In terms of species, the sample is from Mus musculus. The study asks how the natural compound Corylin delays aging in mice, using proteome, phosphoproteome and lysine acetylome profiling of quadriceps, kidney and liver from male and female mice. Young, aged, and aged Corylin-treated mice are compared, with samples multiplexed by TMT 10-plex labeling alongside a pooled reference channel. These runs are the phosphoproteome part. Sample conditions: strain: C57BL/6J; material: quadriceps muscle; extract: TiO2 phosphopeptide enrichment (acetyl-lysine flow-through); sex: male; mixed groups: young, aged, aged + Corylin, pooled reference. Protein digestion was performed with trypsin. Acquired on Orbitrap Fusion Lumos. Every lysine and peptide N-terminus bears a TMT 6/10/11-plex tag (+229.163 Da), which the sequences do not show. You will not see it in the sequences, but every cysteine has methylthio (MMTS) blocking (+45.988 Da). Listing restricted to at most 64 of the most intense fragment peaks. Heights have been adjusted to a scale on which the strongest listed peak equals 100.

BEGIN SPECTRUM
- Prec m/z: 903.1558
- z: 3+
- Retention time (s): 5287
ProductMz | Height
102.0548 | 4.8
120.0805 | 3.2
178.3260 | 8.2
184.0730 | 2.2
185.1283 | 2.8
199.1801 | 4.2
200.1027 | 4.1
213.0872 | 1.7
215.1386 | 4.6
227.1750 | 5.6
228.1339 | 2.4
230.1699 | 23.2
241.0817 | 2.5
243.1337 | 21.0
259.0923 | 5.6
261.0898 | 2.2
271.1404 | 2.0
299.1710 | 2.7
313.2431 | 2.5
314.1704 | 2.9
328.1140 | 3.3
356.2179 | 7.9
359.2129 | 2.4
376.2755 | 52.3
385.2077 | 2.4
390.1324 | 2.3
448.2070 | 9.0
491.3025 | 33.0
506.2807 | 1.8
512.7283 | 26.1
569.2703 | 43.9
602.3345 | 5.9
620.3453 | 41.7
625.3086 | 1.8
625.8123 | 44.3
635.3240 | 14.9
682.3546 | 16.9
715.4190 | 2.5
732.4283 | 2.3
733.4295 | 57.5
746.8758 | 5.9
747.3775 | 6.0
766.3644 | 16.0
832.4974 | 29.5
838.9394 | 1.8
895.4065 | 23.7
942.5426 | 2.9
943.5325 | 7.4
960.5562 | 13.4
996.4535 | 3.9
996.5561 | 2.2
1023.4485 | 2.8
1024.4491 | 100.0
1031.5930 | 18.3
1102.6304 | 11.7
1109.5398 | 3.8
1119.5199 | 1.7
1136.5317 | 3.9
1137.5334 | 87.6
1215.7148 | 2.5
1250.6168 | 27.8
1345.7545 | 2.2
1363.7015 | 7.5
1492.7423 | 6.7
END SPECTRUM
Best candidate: Q[+0.9840]FEMEELILELAAQVLEDK [very high, 99%]
Mods: deamidation on Q1 | Theoretical neutral mass: 2706.4443 Da | Precursor mass error: +0.5 ppm | Bond coverage: 18 of 18 | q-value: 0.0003 | Order taken from the database: none
Peak annotations:
* 1024.4491 = b6
* 1137.5334 = b7
* 733.4295 = y4
* 376.2755 = y1
* 620.3453 = y3
* 491.3025 = y2
* 832.4974 = y5
* 1250.6168 = b8
* 895.4065 = b5
* 230.1699 = intact tag
* 243.1337 = int(EL)
* 1031.5930 = y7
* 766.3644 = b4
* 635.3240 = b3
* 960.5562 = y6
* 1102.6304 = y8
* 356.2179 = int(ELI)
* 1363.7015 = b9
* 943.5325 = y6-NH3
* 1492.7423 = b10
* 602.3345 = y3-H2O
* 227.1750 = int(LI)
* 259.0923 = int(EE)
* 102.0548 = Imm-E
* 215.1386 = int(EL-CO)
* 199.1801 = int(LI-CO)
* 200.1027 = int(AQ)
* 996.4535 = a6
* 1109.5398 = a7
* 120.0805 = Imm-F
* 314.1704 = int(ELA)
* 942.5426 = y6-H2O
* 185.1283 = int(LA)
* 299.1710 = int(AQV)
* 715.4190 = y4-H2O
* 1215.7148 = y9
* 241.0817 = int(EE-H2O)
* 359.2129 = b1
* 228.1339 = int(QV)
* 385.2077 = int(ELAA)
* 390.1324 = int(EME)
* 261.0898 = int(EM)
* 271.1404 = int(AAQ)
* 506.2807 = b2
* 1119.5199 = b7-H2O